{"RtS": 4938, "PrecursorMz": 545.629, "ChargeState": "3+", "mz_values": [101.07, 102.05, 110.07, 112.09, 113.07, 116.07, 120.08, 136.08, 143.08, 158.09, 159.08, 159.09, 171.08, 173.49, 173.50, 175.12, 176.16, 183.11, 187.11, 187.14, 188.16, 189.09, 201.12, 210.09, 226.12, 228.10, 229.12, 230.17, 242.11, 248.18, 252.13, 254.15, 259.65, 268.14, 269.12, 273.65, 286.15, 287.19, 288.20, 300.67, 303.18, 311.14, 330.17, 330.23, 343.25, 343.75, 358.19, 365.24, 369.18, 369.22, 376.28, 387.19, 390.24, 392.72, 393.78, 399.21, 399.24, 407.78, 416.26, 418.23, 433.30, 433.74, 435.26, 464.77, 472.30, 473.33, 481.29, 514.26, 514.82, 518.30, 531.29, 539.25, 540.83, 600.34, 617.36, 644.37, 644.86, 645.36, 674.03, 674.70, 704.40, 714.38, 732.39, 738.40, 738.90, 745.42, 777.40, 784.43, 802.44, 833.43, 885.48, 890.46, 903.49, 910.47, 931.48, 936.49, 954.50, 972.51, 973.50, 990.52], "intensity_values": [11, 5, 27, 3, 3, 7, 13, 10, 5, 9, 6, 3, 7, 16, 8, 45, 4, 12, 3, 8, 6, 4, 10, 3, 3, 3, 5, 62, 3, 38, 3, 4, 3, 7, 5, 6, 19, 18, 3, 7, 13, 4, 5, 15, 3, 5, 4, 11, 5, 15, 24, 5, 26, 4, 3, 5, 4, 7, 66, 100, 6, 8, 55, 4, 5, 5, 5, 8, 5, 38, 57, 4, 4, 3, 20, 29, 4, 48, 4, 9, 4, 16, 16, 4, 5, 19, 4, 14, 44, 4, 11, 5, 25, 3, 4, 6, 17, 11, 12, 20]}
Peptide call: [TMT6plex]-GMQVSTGTLDIQR 99%
Modifications: a TMT 6/10/11-plex tag on the N-terminus
Molecular formula: C65[13C]4H120N19[15N]O23S
Cleavages seen: 11 of 12
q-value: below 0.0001
Order not fixed by the main ion series: Q3-V4
Matched peaks: 101.07 imm(Q) | 112.09 imm(R-NH3) | 158.09 y1-NH3+ | 159.08 internal TG | 171.08 internal ST-H2O | 175.12 y1+ | 187.11 internal VS | 189.09 internal ST | 201.12 internal LD-CO | 229.12 internal LD | 230.17 intact tag | 286.15 y2-NH3+ | 287.19 b1+ | 303.18 y2+ | 330.17 internal TLD | 387.19 internal GTLD | 390.24 a2+ | 392.72 y7-H2O++ | 399.24 y3-NH3+ | 416.26 y3+ | 418.23 b2+ | 514.26 y4-NH3+ | 518.30 a3+ | 531.29 y4+ | 617.36 a4+ | 644.37 y5+ | 645.36 b4+ | 704.40 a5+ | 714.38 b5-H2O+ | 732.39 b5+ | 745.42 y6+ | 784.43 y7-H2O+ | 802.44 y7+ | 833.43 b6+ | 885.48 y8-H2O+ | 890.46 b7+ | 903.49 y8+ | 972.51 y9-H2O+ | 973.50 b8-H2O+ | 990.52 y9+

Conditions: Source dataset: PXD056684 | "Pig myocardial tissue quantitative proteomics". Derived from Sus scrofa domesticus. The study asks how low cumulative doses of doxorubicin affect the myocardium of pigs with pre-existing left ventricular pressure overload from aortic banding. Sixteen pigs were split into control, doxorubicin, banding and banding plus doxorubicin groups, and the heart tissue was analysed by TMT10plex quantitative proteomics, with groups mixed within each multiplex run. The proteins underwent trypsin digestion. Fragment spectra were generated by HCD and measured on Orbitrap Fusion.